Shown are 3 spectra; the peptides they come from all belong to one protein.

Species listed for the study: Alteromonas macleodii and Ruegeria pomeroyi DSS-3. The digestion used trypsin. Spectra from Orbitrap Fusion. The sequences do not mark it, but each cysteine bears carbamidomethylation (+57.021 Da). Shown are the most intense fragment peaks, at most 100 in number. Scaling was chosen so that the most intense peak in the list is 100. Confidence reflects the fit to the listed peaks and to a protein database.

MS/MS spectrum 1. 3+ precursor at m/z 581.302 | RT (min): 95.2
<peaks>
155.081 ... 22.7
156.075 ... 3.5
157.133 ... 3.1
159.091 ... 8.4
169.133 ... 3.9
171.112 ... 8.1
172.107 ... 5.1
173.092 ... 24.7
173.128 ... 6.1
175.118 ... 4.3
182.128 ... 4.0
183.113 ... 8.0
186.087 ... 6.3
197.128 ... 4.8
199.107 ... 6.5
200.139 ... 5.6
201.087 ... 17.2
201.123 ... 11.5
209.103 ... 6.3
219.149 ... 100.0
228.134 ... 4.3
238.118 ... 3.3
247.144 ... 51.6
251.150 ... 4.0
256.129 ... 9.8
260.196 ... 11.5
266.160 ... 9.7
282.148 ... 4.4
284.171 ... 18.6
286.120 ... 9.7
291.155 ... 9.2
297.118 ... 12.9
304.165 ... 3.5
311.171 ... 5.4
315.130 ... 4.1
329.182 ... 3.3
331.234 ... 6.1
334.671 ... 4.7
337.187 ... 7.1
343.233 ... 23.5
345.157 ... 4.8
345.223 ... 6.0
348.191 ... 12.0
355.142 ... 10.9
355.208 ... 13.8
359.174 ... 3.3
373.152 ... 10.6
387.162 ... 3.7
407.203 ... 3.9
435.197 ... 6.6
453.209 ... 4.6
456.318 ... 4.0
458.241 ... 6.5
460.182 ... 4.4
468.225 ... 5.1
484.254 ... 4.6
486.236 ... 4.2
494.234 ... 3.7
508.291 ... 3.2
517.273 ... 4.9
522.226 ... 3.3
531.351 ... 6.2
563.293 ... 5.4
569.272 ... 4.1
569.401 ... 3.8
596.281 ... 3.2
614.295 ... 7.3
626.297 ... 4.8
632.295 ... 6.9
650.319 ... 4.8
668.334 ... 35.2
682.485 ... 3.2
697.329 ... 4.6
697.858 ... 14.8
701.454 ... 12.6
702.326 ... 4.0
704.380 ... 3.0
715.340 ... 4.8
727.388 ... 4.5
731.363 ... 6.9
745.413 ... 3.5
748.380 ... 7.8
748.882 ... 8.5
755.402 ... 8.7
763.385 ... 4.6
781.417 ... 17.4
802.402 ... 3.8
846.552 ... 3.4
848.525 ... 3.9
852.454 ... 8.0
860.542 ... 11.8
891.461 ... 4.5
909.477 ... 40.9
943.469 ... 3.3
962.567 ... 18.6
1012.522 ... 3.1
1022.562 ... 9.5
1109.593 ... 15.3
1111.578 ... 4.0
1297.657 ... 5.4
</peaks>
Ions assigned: 219.149 a2, 247.144 b2, 909.477 y9, 668.334 y6, 173.092 int(EA-CO), 155.081 int(PG), 284.171 y2, 781.417 y7, 201.087 int(EA), 1109.593 y11, 697.858 y14^2, 355.208 y3, 348.191 b3, 201.123 int(VT), 373.152 int(PGMS), 256.129 int(TPG), 266.160 y2-H2O, 286.120 int(PGM), 1022.562 y10, 291.155 y5^2, 748.882 y15^2 isotope, 171.112 int(LG), 852.454 y8, 183.113 int(VT-H2O), 748.380 y15^2, 435.197 int(PEAH), 199.107 int(TP), 209.103 int(AH), 173.128 int(VT-CO), 1297.657 y13, 563.293 y5-H2O, 650.319 y6-H2O, 334.671 y6^2, 484.254 y4, 891.461 y9-H2O, 282.148 y5-H2O^2, 486.236 int(PGMSL), 702.326 b7-H2O, 943.469 b10-H2O, 329.182 int(SLGA), 238.118 int(TPG-H2O)
Proposed peptide: FVTPGMSLGALSPEAHK
Certainty: confident, 99%
Likely also present: EGQYLLIPVK (2+, m/z 580.34): 315.130 b3, 343.233 y3, 456.318 y4, 569.401 y5, 682.485 y6

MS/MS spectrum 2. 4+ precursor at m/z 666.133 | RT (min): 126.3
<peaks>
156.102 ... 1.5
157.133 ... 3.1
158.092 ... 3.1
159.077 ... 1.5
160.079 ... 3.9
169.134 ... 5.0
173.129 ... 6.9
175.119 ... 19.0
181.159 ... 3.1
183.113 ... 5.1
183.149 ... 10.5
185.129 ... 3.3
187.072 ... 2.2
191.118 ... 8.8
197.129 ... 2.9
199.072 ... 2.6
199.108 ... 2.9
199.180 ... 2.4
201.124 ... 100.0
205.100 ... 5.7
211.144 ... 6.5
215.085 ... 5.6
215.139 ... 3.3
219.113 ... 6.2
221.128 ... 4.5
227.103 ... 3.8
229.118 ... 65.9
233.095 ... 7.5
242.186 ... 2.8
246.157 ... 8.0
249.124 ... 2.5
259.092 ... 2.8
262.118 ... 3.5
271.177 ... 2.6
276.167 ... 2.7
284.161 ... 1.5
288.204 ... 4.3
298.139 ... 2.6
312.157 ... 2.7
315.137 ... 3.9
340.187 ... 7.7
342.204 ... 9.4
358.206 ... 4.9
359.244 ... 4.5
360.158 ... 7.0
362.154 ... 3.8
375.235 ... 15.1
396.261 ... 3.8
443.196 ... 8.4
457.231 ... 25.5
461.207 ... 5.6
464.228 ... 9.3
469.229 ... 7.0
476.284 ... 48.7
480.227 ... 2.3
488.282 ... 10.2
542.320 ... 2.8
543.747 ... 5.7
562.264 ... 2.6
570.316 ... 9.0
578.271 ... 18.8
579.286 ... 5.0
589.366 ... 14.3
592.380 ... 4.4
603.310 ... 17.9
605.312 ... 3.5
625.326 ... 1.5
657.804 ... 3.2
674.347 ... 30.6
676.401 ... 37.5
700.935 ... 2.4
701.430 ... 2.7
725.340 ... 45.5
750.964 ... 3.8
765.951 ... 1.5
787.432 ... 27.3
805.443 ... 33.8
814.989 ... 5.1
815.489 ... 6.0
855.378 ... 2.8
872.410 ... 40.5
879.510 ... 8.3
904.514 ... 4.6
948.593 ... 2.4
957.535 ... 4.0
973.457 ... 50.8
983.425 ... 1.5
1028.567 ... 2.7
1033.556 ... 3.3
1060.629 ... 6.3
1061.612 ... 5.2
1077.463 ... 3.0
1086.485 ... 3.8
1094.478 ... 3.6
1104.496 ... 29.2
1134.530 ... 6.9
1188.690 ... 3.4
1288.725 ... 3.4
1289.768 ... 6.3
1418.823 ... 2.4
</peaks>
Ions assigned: 201.124 a2, 229.118 b2, 476.284 y4, 676.401 y6, 805.443 y7, 787.432 y7-H2O, 457.231 b4, 175.119 y1, 375.235 y3, 589.366 y5, 183.149 int(PL-CO), 342.204 b3, 570.316 b5, 879.510 b16^2, 340.187 int(PIE), 469.229 int(PIEE), 211.144 int(PL), 815.489 b15^2 isotope, 814.989 b15^2, 169.134 int(PV-CO), 358.206 y3-NH3, 904.514 y8, 592.380 int(PLGKPV), 288.204 y2, 396.261 int(KPLG), 215.139 int(IT), 1033.556 y9, 158.092 y1-NH3, 197.129 int(PV), 542.320 a5, 242.186 int(IK), 259.092 int(EE), 1028.567 b19-NH3^2, 271.177 y2-NH3
Proposed peptide: DLLDIKPLGKPVPIEEVESITSIR
Certainty: confident, 99%

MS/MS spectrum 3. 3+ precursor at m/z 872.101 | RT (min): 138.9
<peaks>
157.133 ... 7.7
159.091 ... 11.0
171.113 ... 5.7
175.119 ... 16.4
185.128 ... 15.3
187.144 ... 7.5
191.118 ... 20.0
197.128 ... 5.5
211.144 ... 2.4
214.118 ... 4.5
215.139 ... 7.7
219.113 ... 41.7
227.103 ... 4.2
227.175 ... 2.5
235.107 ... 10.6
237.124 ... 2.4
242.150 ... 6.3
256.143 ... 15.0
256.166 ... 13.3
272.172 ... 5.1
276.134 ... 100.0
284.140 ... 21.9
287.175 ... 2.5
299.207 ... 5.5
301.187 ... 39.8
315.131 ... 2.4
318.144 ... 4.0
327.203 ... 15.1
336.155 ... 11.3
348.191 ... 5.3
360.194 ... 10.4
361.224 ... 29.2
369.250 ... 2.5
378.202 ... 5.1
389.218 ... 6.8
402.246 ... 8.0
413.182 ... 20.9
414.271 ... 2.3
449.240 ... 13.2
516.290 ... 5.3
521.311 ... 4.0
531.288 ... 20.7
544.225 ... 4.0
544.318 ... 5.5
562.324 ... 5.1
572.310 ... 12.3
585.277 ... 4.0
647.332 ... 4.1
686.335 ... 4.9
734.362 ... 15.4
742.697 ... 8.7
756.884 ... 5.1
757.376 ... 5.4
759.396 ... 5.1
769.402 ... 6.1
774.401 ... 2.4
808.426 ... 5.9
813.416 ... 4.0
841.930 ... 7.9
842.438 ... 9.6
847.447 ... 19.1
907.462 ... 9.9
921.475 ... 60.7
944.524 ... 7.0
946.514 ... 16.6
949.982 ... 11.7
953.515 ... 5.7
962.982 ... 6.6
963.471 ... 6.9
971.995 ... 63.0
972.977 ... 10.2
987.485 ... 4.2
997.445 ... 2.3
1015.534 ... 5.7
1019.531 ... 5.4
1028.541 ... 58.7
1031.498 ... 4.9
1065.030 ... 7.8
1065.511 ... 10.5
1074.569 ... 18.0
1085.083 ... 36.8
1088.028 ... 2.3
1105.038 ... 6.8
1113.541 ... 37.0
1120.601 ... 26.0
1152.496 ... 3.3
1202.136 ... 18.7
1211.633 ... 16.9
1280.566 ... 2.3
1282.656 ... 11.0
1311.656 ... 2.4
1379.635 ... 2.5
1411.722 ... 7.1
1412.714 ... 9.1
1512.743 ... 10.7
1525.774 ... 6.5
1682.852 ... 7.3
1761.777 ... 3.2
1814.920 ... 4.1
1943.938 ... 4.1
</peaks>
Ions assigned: 276.134 b3, 219.113 b2, 1113.541 y19^2, 361.224 a4, 284.140 int(PW), 413.182 int(PWE), 191.118 a2, 847.447 y7, 1074.569 y9, 1211.633 y10, 946.514 y8, 175.119 y1, 734.362 y6, 256.143 int(PW-CO), 1282.656 y11, 159.091 immonium W, 1512.743 y13, 907.462 y16^2, 842.438 y15^2 isotope, 1412.714 y12 isotope, 402.246 y3, 841.930 y15^2, 1065.030 y18^2, 215.139 int(LT), 187.144 int(LT-CO), 1682.852 y15, 1411.722 y12, 963.471 y17-NH3^2, 1105.038 y19-NH3^2, 389.218 b4, 962.982 y17-H2O^2, 242.150 int(AGL), 171.113 int(GL), 197.128 int(LT-H2O), 516.290 y4, 756.884 y13^2, 647.332 y5, 544.225 int(PWEM), 813.416 y14^2, 211.144 int(LP)
Proposed peptide: FAGLPWEMGLTEAHQVLSMNNLR
Certainty: confident, 99%

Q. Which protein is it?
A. Glutamate synthase [NADPH] large chain (gltB, Q5LLZ6, Ruegeria pomeroyi).